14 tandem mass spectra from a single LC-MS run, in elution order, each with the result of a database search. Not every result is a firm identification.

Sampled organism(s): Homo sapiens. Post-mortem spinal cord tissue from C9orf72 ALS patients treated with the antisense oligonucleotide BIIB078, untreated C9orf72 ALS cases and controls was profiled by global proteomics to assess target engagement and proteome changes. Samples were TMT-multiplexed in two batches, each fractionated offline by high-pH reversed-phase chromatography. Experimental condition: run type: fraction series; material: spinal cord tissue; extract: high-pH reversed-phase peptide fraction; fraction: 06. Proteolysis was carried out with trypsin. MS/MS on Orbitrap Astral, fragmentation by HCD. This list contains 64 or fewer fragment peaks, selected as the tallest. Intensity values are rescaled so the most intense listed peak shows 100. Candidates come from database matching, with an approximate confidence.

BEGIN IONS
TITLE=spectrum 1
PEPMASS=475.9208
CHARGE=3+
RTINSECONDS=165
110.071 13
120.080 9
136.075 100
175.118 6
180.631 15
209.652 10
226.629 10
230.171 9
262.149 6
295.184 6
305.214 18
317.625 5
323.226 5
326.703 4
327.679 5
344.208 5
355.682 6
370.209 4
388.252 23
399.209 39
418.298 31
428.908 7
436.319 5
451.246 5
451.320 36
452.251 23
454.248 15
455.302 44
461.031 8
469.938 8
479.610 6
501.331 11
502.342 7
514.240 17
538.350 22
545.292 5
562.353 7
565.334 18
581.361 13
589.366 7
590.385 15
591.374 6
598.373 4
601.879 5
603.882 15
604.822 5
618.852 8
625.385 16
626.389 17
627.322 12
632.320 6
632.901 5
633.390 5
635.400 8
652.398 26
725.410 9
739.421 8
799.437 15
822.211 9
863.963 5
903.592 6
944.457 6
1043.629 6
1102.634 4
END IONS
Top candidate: [TMTpro]-LYAM[Oxidation]LDHSR
Chance of being right: 99%
Matched peaks: 110.071 imm. H; 136.075 imm. Y; 175.118 y1; 262.149 y2; 305.214 cleaved tag; 399.209 y3; 418.298 b1; 514.240 y4; 581.361 b2; 627.322 y5; 652.398 b3; 799.437 b4; 944.457 y8-CH4SO

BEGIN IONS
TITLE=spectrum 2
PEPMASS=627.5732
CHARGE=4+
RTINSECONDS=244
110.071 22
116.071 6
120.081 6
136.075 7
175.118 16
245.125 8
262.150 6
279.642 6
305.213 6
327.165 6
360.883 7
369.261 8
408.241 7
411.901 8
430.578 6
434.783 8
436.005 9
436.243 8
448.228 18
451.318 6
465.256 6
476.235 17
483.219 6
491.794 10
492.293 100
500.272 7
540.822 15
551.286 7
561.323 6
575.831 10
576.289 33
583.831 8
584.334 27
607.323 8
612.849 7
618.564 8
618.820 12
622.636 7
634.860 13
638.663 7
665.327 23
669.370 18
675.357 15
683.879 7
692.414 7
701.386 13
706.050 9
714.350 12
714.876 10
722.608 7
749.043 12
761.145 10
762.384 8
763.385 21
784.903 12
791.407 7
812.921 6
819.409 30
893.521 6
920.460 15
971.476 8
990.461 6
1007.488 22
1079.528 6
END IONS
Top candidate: [TMTpro]-K[TMTpro]MDPSTC[Carbamidomethyl]ASTGSVQWSR selected as M+1
Chance of being right: 99%
Matched peaks: 175.118 y1; 245.125 y2-NH3; 262.150 y2; 279.642 y4-H2O^2; 305.213 cleaved tag; 369.261 b1^2; 434.783 b2^2; 448.228 y3; 492.293 b3^2; 540.822 b4^2; 575.831 b5-NH3^2; 576.289 y4; 584.334 b5^2; 634.860 b6^2; 675.357 y5; 714.876 b7^2; 762.384 y6; 763.385 y6 M+1; 784.903 b9-H2O^2; 819.409 y7; 920.460 y8; 990.461 y9-NH3; 1007.488 y9

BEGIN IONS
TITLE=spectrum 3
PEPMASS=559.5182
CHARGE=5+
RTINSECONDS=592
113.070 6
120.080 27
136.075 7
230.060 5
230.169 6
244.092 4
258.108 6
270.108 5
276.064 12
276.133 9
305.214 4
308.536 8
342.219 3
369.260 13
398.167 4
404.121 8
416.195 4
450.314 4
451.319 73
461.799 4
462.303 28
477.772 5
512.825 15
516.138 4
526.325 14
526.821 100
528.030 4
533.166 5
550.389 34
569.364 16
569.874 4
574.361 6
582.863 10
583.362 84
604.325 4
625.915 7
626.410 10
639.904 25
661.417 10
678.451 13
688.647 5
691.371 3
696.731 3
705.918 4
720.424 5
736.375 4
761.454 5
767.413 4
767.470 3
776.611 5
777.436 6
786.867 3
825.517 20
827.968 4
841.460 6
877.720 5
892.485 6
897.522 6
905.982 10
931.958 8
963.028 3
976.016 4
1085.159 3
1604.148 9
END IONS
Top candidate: [TMTpro]-K[TMTpro]WELIC[Carbamidomethyl]DQ[Deamidated]ERFQVK[TMTpro] selected as M+1
Chance of being right: 40%
Not ruled out: [TMTpro]-K[TMTpro]WELIC[Carbamidomethyl]DQERFQVK[TMTpro] selected as M+2 (confidence 30%); [TMTpro]-K[TMTpro]WELIC[Carbamidomethyl]DQERFQ[Deamidated]VK[TMTpro] selected as M+1 (confidence 20%)
The extra dalton could be deamidation or an isotope peak.
Matched peaks (best match): 120.080 imm. F; 276.064 int C[Carbamidomethyl]D; 276.133 int FQ; 305.214 cleaved tag; 369.260 b1^2; 451.319 y1; 462.303 b2^2; 526.821 b3^2; 550.389 y2; 574.361 b4-H2O^2; 583.362 b4^2; 639.904 b5^2; 661.417 y3-NH3; 678.451 y3; 777.436 b7^2; 825.517 y4; 976.016 b10-NH3^2

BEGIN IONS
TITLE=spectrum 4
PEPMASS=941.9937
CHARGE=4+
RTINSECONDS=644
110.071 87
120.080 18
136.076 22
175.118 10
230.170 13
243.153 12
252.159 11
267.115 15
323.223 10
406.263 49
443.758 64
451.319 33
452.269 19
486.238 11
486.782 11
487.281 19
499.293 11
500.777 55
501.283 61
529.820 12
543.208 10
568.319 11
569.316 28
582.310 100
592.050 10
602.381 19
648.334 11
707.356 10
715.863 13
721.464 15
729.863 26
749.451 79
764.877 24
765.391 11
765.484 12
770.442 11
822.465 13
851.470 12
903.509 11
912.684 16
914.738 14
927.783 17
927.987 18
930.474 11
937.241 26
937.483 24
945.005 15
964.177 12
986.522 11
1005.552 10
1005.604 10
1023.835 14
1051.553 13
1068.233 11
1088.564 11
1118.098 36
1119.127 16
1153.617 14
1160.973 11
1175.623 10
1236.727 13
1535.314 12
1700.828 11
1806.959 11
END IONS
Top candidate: [TMTpro]-TPVFHNYMYAPEDAEVLRPYSNVSNLK[TMTpro] selected as M+2
Chance of being right: 90%
Matched peaks: 110.071 imm. H; 120.080 imm. F; 136.076 imm. Y; 406.263 b1; 443.758 b5^2; 451.319 y1; 500.777 b6^2; 501.283 b6^2 M+1; 582.310 b7^2; 602.381 b3; 749.451 b4; 764.877 b10^2; 765.484 y4; 903.509 y13-NH3^2; 937.241 prec-NH3^4; 1118.098 y17^2; 1153.617 y18^2

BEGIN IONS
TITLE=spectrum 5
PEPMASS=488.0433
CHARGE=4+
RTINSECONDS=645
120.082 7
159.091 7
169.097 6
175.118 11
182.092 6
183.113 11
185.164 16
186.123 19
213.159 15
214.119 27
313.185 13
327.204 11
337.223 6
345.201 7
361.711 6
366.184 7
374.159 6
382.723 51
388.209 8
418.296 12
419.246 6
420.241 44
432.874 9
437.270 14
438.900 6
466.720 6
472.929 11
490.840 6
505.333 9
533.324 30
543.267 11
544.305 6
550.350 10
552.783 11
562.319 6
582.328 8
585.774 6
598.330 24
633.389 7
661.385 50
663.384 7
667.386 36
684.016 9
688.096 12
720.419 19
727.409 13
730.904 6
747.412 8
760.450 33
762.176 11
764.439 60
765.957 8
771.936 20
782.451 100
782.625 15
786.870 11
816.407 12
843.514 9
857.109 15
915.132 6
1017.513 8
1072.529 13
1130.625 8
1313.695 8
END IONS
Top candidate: [TMTpro]-DIQVIVNVPPT[Dehydrated]IQAR
Chance of being right: 85%
Matched peaks: 175.118 y1; 313.185 int VNV; 327.204 int IVN; 382.723 y7^2; 420.241 b1; 505.333 a2; 533.324 b2; 633.389 a3; 661.385 b3; 667.386 y6; 747.412 y7-NH3; 760.450 b4; 764.439 y7

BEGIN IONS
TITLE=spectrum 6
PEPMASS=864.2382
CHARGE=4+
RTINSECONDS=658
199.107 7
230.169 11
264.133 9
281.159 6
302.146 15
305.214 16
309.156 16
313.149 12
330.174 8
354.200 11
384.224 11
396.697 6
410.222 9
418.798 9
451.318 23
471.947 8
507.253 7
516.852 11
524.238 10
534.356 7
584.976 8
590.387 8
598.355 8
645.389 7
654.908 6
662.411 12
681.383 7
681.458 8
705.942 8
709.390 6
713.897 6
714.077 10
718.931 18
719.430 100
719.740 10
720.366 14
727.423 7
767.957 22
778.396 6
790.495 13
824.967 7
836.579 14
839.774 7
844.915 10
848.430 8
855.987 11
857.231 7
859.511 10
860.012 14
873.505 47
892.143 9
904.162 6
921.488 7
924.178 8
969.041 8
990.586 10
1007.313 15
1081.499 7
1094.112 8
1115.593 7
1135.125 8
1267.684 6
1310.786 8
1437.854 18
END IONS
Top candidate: [TMTpro]-VK[TMTpro]PVFEEPPNPTNVEISLQQM[Oxidation]K[TMTpro] selected as M+1
Chance of being right: 90%
Matched peaks: 305.214 cleaved tag; 309.156 int PPN; 313.149 int NPT; 418.798 b2^2; 451.318 y1; 507.253 int PPNPT; 516.852 b4^2; 534.356 y2-CH4SO; 590.387 b5^2; 598.355 y2; 654.908 b6^2; 662.411 y3-CH4SO; 709.390 y3-NH3; 719.430 b7^2; 767.957 b8^2; 836.579 b2; 873.505 b10^2; 990.586 y6-CH4SO; 1135.125 b15-NH3^2; 1437.854 b7

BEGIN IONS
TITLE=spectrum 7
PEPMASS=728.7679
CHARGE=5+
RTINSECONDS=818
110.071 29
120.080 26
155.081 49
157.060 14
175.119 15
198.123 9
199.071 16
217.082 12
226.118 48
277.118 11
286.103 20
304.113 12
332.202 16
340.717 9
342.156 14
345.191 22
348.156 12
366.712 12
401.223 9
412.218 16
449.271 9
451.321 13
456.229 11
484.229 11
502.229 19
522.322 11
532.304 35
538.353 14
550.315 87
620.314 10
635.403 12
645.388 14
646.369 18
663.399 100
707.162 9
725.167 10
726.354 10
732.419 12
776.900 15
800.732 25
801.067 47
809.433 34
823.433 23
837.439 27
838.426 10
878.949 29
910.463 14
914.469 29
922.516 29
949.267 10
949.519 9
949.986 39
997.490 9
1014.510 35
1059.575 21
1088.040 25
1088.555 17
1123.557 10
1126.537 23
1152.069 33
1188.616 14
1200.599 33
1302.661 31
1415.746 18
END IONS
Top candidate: [TMTpro]-SGTIC[Carbamidomethyl]SSELPGAFEAAGFHLNEHLYNMIIR selected as M+1
Chance of being right: 99%
Matched peaks: 110.071 imm. H; 120.080 imm. F; 155.081 int PG; 175.119 y1; 199.071 int SE-H2O; 217.082 int SE; 226.118 int PGA; 277.118 int FE; 286.103 int SSE-H2O; 304.113 int SSE; 342.156 int GFH; 348.156 int AFE; 449.271 b2; 502.229 int PGAFE; 522.322 a3; 532.304 b3-H2O; 550.315 b3; 635.403 a4; 645.388 b4-H2O; 646.369 y5; 663.399 b4; 725.167 prec-NH3^5; 776.900 y12^2; 800.732 y21^3; 801.067 y21^3 M+1; 809.433 y6; 823.433 b5; 838.426 y22^3; 878.949 y14^2; 910.463 b6; 914.469 y15^2; 922.516 y7; 949.986 y16^2; 997.490 b7; 1014.510 y17^2; 1059.575 y8; 1088.040 y18^2; 1123.557 y19^2; 1126.537 b8; 1152.069 y20^2; 1188.616 y9; 1200.599 y21^2; 1302.661 y10; 1415.746 y11

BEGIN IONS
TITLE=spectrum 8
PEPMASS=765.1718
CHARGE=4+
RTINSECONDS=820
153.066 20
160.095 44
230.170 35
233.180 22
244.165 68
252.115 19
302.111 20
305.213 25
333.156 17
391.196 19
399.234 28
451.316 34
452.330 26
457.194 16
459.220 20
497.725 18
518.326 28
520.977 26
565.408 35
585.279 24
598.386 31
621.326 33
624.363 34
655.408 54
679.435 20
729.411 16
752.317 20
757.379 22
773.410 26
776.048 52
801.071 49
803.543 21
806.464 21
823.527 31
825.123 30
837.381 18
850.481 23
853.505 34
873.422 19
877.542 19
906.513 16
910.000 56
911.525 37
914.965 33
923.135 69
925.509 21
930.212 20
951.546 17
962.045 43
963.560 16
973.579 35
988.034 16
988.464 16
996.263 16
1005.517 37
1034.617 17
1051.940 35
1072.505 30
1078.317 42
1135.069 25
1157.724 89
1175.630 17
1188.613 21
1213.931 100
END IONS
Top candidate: no peptide assigned

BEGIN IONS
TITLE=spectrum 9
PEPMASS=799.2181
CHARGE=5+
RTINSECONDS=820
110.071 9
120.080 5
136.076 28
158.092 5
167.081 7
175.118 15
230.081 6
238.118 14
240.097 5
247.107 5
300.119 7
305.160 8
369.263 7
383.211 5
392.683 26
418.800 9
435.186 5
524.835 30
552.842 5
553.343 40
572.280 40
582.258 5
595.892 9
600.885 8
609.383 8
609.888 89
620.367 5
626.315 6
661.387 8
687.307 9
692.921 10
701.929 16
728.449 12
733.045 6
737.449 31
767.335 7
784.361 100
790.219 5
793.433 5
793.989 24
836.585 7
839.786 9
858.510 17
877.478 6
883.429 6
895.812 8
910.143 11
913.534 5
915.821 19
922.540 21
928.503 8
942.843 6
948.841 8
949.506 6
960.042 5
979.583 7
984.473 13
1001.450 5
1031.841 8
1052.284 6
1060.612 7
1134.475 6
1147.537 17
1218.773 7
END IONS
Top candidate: [TMTpro]-K[TMTpro]VPDGLPSALEQLYMEHNNVYTVPDSYFR selected as M+1
Chance of being right: 98%
Matched peaks: 110.071 imm. H; 120.080 imm. F; 136.076 imm. Y; 158.092 y1-NH3; 175.118 y1; 300.119 int PDS; 305.160 y2-NH3; 369.263 b1^2; 392.683 y6^2; 418.800 b2^2; 524.835 b4^2; 553.343 b5^2; 572.280 y4; 600.885 b6-H2O^2; 609.888 b6^2; 626.315 int PSALEQ; 687.307 y5; 692.921 b8-H2O^2; 701.929 b8^2; 728.449 b9-H2O^2; 737.449 b9^2; 767.335 y6-NH3; 784.361 y6; 793.989 b10^2; 836.585 b2; 839.786 b17^3; 858.510 b11^2; 883.429 y7; 913.534 b12-H2O^2; 915.821 b19^3; 922.540 b12^2; 948.841 b20^3; 984.473 y8; 1060.612 b14^2; 1147.537 y9; 1218.773 b6

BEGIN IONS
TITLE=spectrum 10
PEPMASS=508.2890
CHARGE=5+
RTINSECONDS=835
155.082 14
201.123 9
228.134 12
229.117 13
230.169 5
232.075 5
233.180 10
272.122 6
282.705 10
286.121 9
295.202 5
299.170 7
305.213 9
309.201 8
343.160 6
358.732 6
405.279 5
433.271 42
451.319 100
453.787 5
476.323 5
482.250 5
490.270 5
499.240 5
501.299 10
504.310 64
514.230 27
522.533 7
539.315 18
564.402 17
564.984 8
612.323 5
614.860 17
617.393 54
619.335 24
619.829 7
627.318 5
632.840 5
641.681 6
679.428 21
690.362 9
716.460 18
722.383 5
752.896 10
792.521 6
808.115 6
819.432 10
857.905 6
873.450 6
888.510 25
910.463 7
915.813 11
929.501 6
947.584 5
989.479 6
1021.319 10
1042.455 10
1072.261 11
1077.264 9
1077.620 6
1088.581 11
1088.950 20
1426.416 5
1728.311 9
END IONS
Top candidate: [TMTpro]-QAIVGDINIAC[Carbamidomethyl]PGMLDLK[TMTpro] selected as M+1
Chance of being right: 99%
Matched peaks: 155.082 int PG; 201.123 int DI-CO; 228.134 int IN; 229.117 int DI; 232.075 int AC[Carbamidomethyl]; 272.122 int VGD; 282.705 y2^2; 286.121 int PGM; 299.170 int NIA; 305.213 cleaved tag; 343.160 int DIN; 405.279 a1; 433.271 b1; 451.319 y1; 504.310 b2; 514.230 int PGMLD; 539.315 y7^2; 564.402 y2; 617.393 b3; 619.335 y8^2; 627.318 int PGMLDL; 679.428 y3; 716.460 b4; 888.510 b6; 1077.620 y7

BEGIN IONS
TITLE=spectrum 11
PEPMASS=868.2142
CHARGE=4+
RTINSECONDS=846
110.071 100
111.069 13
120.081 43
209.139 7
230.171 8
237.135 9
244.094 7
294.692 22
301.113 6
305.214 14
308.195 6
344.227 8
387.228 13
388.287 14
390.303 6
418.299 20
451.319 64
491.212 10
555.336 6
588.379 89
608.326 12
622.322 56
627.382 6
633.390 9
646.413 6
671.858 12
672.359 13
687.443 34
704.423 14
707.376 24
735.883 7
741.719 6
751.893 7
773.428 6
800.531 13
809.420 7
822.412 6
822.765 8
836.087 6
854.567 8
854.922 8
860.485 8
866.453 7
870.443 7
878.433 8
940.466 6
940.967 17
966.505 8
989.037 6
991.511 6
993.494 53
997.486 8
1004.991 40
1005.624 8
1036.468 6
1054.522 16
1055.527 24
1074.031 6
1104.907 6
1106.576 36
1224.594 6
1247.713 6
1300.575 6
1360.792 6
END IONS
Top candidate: [TMTpro]-ISQAC[Carbamidomethyl]ELHVAGFDFEVLNEGFLVHK[TMTpro] selected as M+2
Chance of being right: 99%
Matched peaks: 110.071 imm. H; 120.081 imm. F; 209.139 int HV-CO; 237.135 int HV; 244.094 int NE; 294.692 y2^2; 301.113 int NEG; 305.214 cleaved tag; 344.227 y3^2; 390.303 a1; 418.299 b1; 451.319 y1; 491.212 int DFEV; 588.379 y2; 622.322 b8^2; 633.390 b3; 671.858 b9^2; 672.359 b9^2 M+1; 687.443 y3; 704.423 b4; 707.376 b10^2; 735.883 b11^2; 800.531 y4; 809.420 b12^2; 940.466 b14^2; 940.967 b14^2 M+1; 993.494 b6; 1004.991 b15^2; 1054.522 b16^2; 1106.576 b7; 1247.713 y8; 1360.792 y9

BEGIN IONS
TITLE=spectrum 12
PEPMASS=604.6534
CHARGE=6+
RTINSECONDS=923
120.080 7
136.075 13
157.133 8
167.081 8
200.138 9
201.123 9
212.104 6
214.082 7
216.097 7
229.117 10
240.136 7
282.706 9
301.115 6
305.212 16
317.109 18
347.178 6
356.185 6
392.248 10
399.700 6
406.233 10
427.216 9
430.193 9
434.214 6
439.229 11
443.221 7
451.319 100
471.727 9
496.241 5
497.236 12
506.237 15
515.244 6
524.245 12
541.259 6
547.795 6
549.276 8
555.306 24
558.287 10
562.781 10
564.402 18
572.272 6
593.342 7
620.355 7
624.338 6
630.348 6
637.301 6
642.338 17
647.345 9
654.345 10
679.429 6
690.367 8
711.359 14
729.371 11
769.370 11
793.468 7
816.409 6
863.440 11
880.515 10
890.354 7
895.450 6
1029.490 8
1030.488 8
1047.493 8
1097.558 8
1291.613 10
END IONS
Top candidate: [TMTpro]-SYSSSSGSLMPSLENLDLSQVAAISNDLK[TMTpro] selected as M+1
Chance of being right: 90%
Matched peaks: 136.075 imm. Y; 201.123 int SL; 216.097 int SQ; 229.117 int LD; 282.706 y2^2; 305.212 cleaved tag; 317.109 int SND; 392.248 b1; 427.216 int PSLE; 430.193 int ISND; 451.319 y1; 541.259 int PSLEN; 555.306 b2; 564.402 y2; 624.338 b3-H2O; 642.338 b3; 654.345 int PSLENL; 679.429 y3; 711.359 b4-H2O; 729.371 b4; 793.468 y4; 816.409 b5; 880.515 y5; 1029.490 b8-H2O; 1030.488 b8-H2O M+1; 1047.493 b8; 1291.613 b10

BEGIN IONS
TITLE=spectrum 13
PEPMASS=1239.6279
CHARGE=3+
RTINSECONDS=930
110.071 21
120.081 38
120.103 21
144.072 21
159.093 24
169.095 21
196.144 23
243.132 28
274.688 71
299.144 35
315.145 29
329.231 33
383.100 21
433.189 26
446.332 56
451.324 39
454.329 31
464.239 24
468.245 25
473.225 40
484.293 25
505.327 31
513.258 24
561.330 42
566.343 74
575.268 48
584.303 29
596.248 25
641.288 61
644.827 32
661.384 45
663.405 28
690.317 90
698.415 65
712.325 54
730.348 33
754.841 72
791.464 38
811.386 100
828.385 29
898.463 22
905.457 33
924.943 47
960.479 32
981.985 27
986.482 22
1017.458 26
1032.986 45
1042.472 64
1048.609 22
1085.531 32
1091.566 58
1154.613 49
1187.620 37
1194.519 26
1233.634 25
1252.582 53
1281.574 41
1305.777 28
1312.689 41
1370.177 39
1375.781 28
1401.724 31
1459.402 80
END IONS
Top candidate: [TMTpro]-EMDQHFGMVELLNNTANSLLSVC[Carbamidomethyl]EIDK[TMTpro] selected as M+1
Chance of being right: 90%
Matched peaks: 110.071 imm. H; 120.081 imm. F; 451.324 y1; 473.225 b5^2; 566.343 y2; 575.268 b7^2; 690.317 b9^2; 754.841 b10^2; 811.386 b11^2; 924.943 b13^2; 981.985 b14^2; 1154.613 y7; 1233.634 prec-NH3^3; 1312.689 y21^2

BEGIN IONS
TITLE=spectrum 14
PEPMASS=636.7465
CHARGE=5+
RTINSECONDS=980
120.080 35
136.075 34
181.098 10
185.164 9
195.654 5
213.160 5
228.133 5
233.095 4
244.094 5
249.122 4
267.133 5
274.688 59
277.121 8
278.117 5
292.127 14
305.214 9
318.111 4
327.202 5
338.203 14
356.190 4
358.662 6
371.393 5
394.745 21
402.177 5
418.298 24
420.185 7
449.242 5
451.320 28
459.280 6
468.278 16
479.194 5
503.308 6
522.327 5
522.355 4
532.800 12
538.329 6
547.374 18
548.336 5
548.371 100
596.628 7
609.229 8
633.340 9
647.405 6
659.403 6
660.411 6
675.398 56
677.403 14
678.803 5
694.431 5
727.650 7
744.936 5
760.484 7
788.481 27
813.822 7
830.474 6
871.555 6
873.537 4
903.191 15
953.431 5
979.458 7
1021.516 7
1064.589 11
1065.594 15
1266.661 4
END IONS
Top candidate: [TMTpro]-LEQLFEMADQYQYQVVLVEPK[TMTpro] selected as M+1
Chance of being right: 90%
Matched peaks: 120.080 imm. F; 136.075 imm. Y; 185.164 int VL-CO; 213.160 int VL; 228.133 int QV; 244.094 int DQ; 274.688 y2^2; 292.127 int QY; 305.214 cleaved tag; 318.111 int MAD; 327.202 int QVV; 418.298 b1; 420.185 int QYQ; 451.320 y1; 479.194 int FEMA; 548.371 y2; 647.405 a3; 659.403 y3-H2O; 660.411 y3-H2O M+1; 675.398 b3; 744.936 y10-H2O^2; 760.484 a4; 788.481 b4; 871.555 y5-H2O; 1064.589 b6; 1065.594 b6 M+1; 1266.661 b8